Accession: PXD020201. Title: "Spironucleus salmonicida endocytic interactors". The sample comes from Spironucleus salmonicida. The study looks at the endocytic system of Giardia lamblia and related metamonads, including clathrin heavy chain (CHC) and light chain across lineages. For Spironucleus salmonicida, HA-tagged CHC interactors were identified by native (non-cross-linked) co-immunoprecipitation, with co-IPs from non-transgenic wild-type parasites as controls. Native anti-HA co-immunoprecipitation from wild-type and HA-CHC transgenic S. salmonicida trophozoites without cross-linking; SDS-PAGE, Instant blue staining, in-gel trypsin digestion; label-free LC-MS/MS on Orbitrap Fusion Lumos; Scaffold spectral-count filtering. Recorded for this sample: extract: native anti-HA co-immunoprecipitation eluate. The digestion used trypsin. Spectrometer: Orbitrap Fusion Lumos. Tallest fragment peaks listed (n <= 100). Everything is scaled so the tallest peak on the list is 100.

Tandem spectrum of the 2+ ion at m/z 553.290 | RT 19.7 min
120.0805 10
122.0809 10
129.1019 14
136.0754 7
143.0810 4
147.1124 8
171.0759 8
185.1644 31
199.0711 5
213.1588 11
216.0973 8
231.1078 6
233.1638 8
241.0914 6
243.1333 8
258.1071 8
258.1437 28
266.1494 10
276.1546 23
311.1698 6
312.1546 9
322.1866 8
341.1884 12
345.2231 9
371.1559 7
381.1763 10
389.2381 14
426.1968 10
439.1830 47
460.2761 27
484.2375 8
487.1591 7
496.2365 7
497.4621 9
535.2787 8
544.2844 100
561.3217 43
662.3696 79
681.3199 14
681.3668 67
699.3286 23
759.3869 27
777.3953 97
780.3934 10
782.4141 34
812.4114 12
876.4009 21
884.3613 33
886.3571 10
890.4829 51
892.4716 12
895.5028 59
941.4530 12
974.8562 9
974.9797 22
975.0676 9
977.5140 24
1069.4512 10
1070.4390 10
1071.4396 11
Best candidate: QSLDTTALEK
Certainty: confident, 99%
Other contenders: none in contention
Modifications: none; Elemental formula: C46H80N12O19; Bond coverage: 9 of 9
Annotated peaks:
m/z 129.1019: y1-H2O
m/z 147.1124: y1
m/z 199.0711: b2-NH3
m/z 216.0973: b2
m/z 243.1333: int(LE)
m/z 258.1437: y2-H2O
m/z 276.1546: y2
m/z 311.1698: b3-H2O
m/z 312.1546: b3-NH3
m/z 389.2381: y3
m/z 426.1968: b4-H2O
m/z 460.2761: y4
m/z 544.2844: parent-H2O 2+
m/z 561.3217: y5
m/z 662.3696: y6
m/z 699.3286: b7-H2O
m/z 759.3869: y7-H2O
m/z 777.3953: y7
m/z 812.4114: b8-H2O
m/z 890.4829: y8
m/z 941.4530: b9-H2O
m/z 977.5140: y9